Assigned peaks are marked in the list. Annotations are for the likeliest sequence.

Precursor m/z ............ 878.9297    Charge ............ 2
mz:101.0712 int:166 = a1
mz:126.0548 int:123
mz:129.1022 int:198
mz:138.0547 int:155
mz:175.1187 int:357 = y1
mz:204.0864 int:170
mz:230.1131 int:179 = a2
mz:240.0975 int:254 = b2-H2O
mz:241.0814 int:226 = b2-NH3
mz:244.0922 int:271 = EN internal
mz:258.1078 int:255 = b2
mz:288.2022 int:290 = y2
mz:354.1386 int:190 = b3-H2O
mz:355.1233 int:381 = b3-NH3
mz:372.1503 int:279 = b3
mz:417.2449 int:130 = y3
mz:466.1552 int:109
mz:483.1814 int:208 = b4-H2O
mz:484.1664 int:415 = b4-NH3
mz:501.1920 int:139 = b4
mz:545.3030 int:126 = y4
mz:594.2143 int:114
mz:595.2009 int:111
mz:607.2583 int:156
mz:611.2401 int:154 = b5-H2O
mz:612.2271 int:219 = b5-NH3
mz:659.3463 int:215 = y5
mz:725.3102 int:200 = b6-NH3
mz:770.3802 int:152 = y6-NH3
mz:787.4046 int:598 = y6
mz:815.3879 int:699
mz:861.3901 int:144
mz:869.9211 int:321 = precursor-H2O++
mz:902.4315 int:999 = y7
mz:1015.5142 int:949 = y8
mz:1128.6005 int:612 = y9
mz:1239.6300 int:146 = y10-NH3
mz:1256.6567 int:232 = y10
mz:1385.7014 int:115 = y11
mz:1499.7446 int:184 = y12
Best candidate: QENEQLLDQNQEIR 0.99
Modifications: none; Chemical formula: C71H117N23O29; Calculated mass: 1755.8388 Da; Mass error: +3.5 ppm; Matched intensity: 82%; Bond coverage: 12 of 13; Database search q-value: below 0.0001; Protein: Keratinocyte-associated protein 3 (KRTCAP3, Q53RY4); Residues: 220-233; Taxon: Homo sapiens; Observed mass: 1755.845 Da

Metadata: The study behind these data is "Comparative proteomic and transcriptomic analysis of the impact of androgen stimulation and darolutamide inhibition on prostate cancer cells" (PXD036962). Biological source: Homo sapiens. VCaP cells lysed in 5% SDS, trypsin digestion (S-trap), high-pH reverse phase fractionation into 6 fractions, 2 h nanoLC-MS/MS on Q Exactive Plus, label-free quantification with MaxQuant. Sample details: strain: VCaP; material: prostate cancer cell line. Peptides were generated by digestion with trypsin. Fragmentation by HCD; spectra measured on Q Exactive Plus.